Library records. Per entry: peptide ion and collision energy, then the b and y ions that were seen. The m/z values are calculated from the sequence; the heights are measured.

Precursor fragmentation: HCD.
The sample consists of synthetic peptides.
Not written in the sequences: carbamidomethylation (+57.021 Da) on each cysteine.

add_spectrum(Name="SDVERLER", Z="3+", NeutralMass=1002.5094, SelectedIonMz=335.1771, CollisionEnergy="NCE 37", productMz=[175.1190, 203.0663, 287.1770, 304.1616, 351.6983, 401.2325, 417.2456, 458.7460], height=[100, 12, 34, 19, 38, 90, 55, 29], annotation=["y1", "b2", "y4²⁺", "y2", "y5²⁺", "y6²⁺", "y3", "y7²⁺"])

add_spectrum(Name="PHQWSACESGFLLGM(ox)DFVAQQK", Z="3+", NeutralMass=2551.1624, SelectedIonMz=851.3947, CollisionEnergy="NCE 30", productMz=[147.1128, 235.1190, 275.1714, 363.1775, 403.2299, 474.2671, 498.7032, 542.2192, 549.2568, 570.7300, 573.3355, 576.7896, 636.2889, 644.2642, 700.8062, 707.3260, 720.4039, 835.4308, 867.3566, 982.4662, 996.3992, 1039.4877, 1083.4313, 1140.4528, 1152.5718, 1265.6559, 1287.5211, 1400.6052, 1513.6892], height=[13, 22, 18, 22, 19, 75, 6, 4, 13, 31, 22, 11, 4, 33, 13, 17, 20, 29, 11, 16, 17, 100, 5, 45, 39, 10, 45, 24, 5], annotation=["y1", "b2", "y2", "b3", "y3", "y4", "b8²⁺", "b9²⁺", "b4", "b10²⁺", "y5", "y10²⁺", "b5", "b11²⁺", "b12²⁺", "b6", "y6", "y7", "b7", "y8", "b8", "y9", "b9", "b10", "y10", "y11", "b11", "b12", "b13"])

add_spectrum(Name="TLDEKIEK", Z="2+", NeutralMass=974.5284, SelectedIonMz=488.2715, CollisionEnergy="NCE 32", productMz=[147.1128, 215.1390, 276.1554, 330.1660, 381.2056, 437.7477, 459.2086, 517.3344, 587.3035, 646.3770, 700.3876, 761.4039, 829.4302, 874.4880], height=[9, 20, 6, 9, 8, 15, 3, 8, 3, 17, 3, 100, 4, 11], annotation=["y1", "b2", "y2", "b3", "y6²⁺", "y7²⁺", "b4", "y4", "b5", "y5", "b6", "y6", "b7", "y7"])

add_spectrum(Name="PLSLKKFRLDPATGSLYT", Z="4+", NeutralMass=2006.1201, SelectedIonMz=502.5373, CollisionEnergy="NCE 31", productMz=[120.0655, 211.1441, 283.1288, 298.1761, 400.2484, 411.2602, 432.5993, 456.2784, 489.9609, 508.9681, 537.9788, 539.3552, 575.6735, 599.8690, 648.3953, 667.4501, 683.9139, 734.4377, 762.9485, 806.4645, 863.0065, 1198.7307], height=[63, 11, 24, 10, 40, 4, 12, 11, 7, 8, 15, 5, 2, 25, 6, 2, 28, 10, 32, 100, 39, 10], annotation=["y1", "b2", "y2", "b3", "b10³⁺", "b4", "b11³⁺", "b12³⁺", "b13³⁺", "b14³⁺", "b15³⁺", "b5", "b16³⁺", "b10²⁺", "b11²⁺", "b6", "b12²⁺", "b13²⁺", "b14²⁺", "b15²⁺", "b16²⁺", "b10"])

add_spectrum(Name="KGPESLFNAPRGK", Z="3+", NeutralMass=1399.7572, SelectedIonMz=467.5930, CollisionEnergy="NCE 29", productMz=[147.1128, 186.1237, 229.1477, 264.6663, 306.6712, 321.6877, 395.2219, 412.2191, 457.2881, 472.7455, 495.2800, 499.2511, 528.3253, 608.3276, 612.3351, 627.8331, 636.8384, 642.3682, 759.4036, 789.4366, 873.4465, 902.5207, 989.5527], height=[18, 2, 11, 8, 1, 14, 24, 7, 100, 3, 7, 33, 47, 26, 97, 3, 59, 97, 36, 39, 23, 3, 4], annotation=["y1", "b2", "y4²⁺", "y5²⁺", "b6²⁺", "y6²⁺", "y7²⁺", "b4", "y4", "b9²⁺", "y9²⁺", "b5", "y5", "y11²⁺", "b6", "b12²⁺", "y12²⁺", "y6", "b7", "y7", "b8", "y8", "y9"])

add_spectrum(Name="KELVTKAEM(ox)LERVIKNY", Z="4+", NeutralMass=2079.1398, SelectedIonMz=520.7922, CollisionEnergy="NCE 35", productMz=[182.0812, 258.1448, 296.1241, 371.2289, 396.7400, 424.2191, 430.2321, 461.2613, 470.2973, 482.2658, 503.9413, 515.2886, 517.8033, 537.3031, 537.6238, 552.9833, 570.6467, 571.3450, 580.3232, 591.3210, 595.6816, 608.3414, 633.6959, 636.3715, 651.3555, 655.8423, 691.3608, 755.4083, 772.4293, 805.9322, 828.9713, 855.4664, 921.5153], height=[100, 7, 18, 8, 2, 11, 2, 3, 10, 3, 3, 5, 5, 5, 8, 5, 7, 10, 3, 13, 5, 20, 5, 7, 23, 8, 20, 10, 7, 11, 7, 5, 3], annotation=["y1", "b2", "y2", "b3", "y6²⁺", "y3", "b11³⁺", "y7²⁺", "b4", "b12³⁺", "y12³⁺", "b13³⁺", "y8²⁺", "y4", "y13³⁺", "b14³⁺", "y14³⁺", "b5", "b10²⁺", "y9²⁺", "b15³⁺", "y15³⁺", "b16³⁺", "y5", "y16³⁺", "y10²⁺", "y11²⁺", "y12²⁺", "b13²⁺", "y13²⁺", "b14²⁺", "y14²⁺", "y7"])